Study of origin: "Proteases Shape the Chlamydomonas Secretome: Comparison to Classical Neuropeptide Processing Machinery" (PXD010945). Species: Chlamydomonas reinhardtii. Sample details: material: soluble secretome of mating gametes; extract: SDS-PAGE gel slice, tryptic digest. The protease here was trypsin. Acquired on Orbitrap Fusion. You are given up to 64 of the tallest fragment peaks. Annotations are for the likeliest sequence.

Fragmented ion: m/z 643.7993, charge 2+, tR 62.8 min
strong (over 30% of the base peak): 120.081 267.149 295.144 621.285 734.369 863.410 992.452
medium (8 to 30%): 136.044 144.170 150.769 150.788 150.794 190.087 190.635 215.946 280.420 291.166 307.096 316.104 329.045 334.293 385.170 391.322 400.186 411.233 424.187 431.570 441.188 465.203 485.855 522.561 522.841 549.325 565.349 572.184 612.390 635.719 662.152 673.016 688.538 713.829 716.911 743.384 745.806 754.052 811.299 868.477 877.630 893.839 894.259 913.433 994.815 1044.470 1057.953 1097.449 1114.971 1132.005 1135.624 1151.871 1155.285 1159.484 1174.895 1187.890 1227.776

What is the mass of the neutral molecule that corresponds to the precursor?
1285.584 Da [(m/z − 1.00728) × 2].

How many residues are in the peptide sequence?
A total of 11 residues.

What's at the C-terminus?
Lysine, K.

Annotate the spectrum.
291.166 [y3 +SGK], 621.285 [y6 +SQD], 734.369 [y7 +I], 863.410 [y8 +E], 992.452 [y9 +E], 295.144 [b2 +FF], 424.187 [b3 +E], 267.149 [a2], 120.081 [F immonium]

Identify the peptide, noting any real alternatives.
FFEEISQDSGK - firm

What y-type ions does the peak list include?
y3, y6, y7, y8 and y9.

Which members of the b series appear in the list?
b2 and b3.

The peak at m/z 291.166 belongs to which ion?
The ion at m/z 291.166 is y3, corresponding to the last 3 residues (SGK), charge 1+.